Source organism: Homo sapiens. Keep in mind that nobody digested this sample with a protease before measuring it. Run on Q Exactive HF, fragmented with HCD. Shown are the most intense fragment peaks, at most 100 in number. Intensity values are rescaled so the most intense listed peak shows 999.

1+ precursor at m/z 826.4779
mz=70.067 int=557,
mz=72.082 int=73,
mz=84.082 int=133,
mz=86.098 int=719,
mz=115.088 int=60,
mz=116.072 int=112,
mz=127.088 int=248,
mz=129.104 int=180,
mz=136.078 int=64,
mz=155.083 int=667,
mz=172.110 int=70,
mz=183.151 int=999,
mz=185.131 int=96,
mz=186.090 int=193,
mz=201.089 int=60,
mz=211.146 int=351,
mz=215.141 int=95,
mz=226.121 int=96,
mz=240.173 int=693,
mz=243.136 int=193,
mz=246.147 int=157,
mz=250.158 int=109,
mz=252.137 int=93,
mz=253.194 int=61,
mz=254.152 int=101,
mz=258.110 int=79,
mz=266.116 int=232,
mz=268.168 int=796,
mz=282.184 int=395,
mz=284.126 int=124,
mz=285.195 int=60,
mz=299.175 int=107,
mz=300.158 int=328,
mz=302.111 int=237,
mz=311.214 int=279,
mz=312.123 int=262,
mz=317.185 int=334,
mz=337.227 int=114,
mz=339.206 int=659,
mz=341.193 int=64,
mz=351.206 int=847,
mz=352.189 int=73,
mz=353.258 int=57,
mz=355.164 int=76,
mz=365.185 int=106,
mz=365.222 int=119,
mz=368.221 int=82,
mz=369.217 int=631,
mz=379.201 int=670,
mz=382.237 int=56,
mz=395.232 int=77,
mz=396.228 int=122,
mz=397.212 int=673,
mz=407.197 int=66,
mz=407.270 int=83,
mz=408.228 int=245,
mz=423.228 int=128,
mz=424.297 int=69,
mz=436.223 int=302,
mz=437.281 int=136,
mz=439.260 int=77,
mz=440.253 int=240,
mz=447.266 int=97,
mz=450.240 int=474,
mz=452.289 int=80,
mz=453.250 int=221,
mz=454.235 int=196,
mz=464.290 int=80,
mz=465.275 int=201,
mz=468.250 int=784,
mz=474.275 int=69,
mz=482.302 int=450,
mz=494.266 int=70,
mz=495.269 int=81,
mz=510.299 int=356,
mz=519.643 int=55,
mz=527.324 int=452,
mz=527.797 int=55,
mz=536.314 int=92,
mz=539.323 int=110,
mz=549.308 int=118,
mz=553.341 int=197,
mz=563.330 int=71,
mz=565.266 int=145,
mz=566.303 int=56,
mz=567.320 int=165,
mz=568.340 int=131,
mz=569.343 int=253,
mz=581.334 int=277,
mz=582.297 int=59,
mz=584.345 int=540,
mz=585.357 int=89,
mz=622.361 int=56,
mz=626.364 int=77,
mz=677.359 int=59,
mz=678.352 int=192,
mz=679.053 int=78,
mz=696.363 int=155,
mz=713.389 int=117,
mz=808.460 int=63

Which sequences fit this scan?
{"IEGPIANL": 0.99}

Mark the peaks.
70.07 is imm(P); 86.10 is imm(L/I); 215.14 is a2; 243.14 is b2; 246.15 is y2; 266.12 is internal EGP-H2O; 268.17 is internal GPI; 282.18 is internal PIA; 284.13 is internal EGP; 299.18 is y3-H2O; 300.16 is b3; 317.19 is y3; 339.21 is internal GPIA; 369.22 is a4; 379.20 is b4-H2O; 396.23 is internal PIAN; 397.21 is b4; 482.30 is a5; 510.30 is b5; 527.32 is y5; 553.34 is a6; 567.32 is y6-NH3; 581.33 is b6; 584.35 is y6; 585.36 is y6 iso1; 678.35 is b7-NH3; 696.36 is y7-NH3; 713.39 is y7; 808.46 is p-H2O

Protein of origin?
Cilia- and flagella-associated protein 36 (CFAP36, Q96G28), residues 254 to 261.

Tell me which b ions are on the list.
b2, b3, b4, b5 and b6.

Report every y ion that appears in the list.
y2, y3, y5, y6 and y7.

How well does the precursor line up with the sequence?
m/z calculated: 826.4669. Resulting error: +13.3 ppm.